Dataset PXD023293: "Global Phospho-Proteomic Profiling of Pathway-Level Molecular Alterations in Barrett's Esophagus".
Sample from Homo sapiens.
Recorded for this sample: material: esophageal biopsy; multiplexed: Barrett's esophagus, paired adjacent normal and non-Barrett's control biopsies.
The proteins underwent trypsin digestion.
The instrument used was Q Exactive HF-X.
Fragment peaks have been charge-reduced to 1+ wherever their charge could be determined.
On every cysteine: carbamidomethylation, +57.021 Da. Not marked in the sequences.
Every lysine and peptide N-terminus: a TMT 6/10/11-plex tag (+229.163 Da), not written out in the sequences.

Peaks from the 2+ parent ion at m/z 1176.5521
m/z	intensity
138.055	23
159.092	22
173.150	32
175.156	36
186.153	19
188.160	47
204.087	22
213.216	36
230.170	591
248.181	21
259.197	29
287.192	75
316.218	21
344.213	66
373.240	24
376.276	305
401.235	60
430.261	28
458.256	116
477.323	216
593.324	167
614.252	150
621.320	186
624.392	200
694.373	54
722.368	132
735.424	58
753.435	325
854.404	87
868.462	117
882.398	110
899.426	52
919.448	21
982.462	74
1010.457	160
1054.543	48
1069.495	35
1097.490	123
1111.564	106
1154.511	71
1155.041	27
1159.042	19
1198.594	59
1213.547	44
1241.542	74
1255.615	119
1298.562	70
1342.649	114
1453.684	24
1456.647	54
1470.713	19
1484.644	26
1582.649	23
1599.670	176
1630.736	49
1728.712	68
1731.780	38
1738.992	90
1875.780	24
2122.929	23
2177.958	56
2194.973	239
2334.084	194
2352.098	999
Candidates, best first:
* GGGGYTCQSGSGWDEFTK (prob. 0.99)
Modified residues: only the fixed ones
Formula: C96[13C]8H152N24[15N]2O34S
Cleavages seen: 17 of 17
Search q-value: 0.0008
Order not fixed by the main ion series: none
Assigned peaks: [(2352.098, "prec"), (230.170, "intact tag"), (753.435, "y4"), (376.276, "y1"), (477.323, "y2"), (624.392, "y3"), (621.320, "b5"), (1599.670, "b14"), (593.324, "a5"), (1010.457, "b8"), (722.368, "b6"), (1097.490, "b9"), (1255.615, "y9"), (868.462, "y5"), (458.256, "b4"), (1342.649, "y10"), (882.398, "b7"), (1111.564, "y7"), (854.404, "a7"), (287.192, "b1"), (982.462, "a8"), (1241.542, "b11"), (1154.511, "b10"), (1298.562, "b12"), (1728.712, "b15"), (344.213, "b2"), (401.235, "b3"), (1198.594, "y8"), (735.424, "y4-H2O"), (1456.647, "a13"), (694.373, "a6"), (1630.736, "y12"), (1054.543, "y6"), (1213.547, "a11"), (1731.780, "y13"), (1069.495, "a9"), (259.197, "a1"), (430.261, "a4"), (1484.644, "b13"), (373.240, "a3"), (1875.780, "b16"), (1453.684, "y11-NH3"), (1582.649, "b14-NH3"), (159.092, "imm W"), (316.218, "a2"), (1470.713, "y11")]